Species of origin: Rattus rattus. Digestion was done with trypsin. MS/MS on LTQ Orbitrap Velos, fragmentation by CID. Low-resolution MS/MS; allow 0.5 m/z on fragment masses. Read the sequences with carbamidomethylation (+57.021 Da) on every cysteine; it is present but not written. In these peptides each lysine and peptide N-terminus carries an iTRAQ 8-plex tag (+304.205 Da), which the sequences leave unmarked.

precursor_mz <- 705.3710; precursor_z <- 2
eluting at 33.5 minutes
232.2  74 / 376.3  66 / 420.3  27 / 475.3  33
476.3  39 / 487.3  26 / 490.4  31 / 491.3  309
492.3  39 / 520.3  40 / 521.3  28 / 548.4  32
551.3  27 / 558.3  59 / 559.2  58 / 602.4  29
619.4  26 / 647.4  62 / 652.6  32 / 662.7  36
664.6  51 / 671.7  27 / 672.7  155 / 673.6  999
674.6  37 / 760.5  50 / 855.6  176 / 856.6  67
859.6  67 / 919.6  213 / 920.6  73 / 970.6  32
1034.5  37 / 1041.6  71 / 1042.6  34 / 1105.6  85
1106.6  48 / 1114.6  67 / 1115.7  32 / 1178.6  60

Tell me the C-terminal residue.
Arginine, R.

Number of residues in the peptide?
Number of residues: 11.

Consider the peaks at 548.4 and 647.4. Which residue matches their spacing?
They sit 99.0 apart, and that matches valine (V) (residue mass 99.1).

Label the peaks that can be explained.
{"y2 +GR": 232.2, "y5 +GM(ox)D": 551.3, "y9": 919.6, "y10 +D": 1034.5, "b1 +A": 376.3, "b2 +D": 491.3, "b3 +G": 548.4, "b4 +V": 647.4, "b5 +L": 760.5, "b6 +V": 859.6, "b9 +GM(ox)D": 1178.6, "y4-H2O": 476.3, "a3": 520.3, "a4": 619.4, "b2 13C": 492.3, "y9 13C": 920.6}

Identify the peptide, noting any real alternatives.
* ADGVLVGM(ox)DGR, 0.99

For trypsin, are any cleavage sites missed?
None present.

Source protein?
PDZK1-interacting protein 1 (Pdzk1ip1, Q923S2, Rattus norvegicus), residues 72 to 82.

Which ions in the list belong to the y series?
y2, y5, y9 and y10.